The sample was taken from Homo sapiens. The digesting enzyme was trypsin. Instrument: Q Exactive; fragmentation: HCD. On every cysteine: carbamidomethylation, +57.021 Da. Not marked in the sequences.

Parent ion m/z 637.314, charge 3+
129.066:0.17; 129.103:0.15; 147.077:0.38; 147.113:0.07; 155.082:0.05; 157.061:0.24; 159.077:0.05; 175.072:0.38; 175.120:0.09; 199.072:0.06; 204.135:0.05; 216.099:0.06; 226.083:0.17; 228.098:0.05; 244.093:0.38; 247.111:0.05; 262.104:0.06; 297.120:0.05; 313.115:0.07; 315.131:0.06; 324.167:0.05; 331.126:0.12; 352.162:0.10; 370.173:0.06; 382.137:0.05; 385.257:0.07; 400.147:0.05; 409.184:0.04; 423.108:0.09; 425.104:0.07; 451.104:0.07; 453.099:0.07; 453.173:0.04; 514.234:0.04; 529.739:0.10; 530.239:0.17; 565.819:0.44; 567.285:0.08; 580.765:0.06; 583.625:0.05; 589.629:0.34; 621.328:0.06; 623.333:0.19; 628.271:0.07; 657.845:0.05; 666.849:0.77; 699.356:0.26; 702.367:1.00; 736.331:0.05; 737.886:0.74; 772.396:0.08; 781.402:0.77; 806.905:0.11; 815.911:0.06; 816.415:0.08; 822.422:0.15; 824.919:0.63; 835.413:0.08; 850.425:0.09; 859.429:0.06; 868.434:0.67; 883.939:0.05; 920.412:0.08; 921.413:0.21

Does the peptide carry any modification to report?
No modifications to list.

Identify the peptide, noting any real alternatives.
- SSSSSAASDTATSTQRPLR: 0.99

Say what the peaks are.
147.077 = a2, 157.061 = b2-H2O, 159.077 = int(SA), 175.072 = b2, 175.120 = y1, 244.093 = b3-H2O, 262.104 = b3, 331.126 = b4-H2O, 385.257 = y3, 565.819 = y10 2+, 623.333 = y11 2+, 657.845 = y12-H2O 2+, 666.849 = y12 2+, 702.367 = y13 2+, 737.886 = y14 2+, 772.396 = y15-H2O 2+, 781.402 = y15 2+, 815.911 = y16-H2O 2+, 816.415 = y16-H2O 2+ isotope, 824.919 = y16 2+, 859.429 = y17-H2O 2+, 868.434 = y17 2+

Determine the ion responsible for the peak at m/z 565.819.
The peak at m/z 565.819 comes from y10 2+, that is, the last 10 residues (TATSTQRPLR), charge 2+.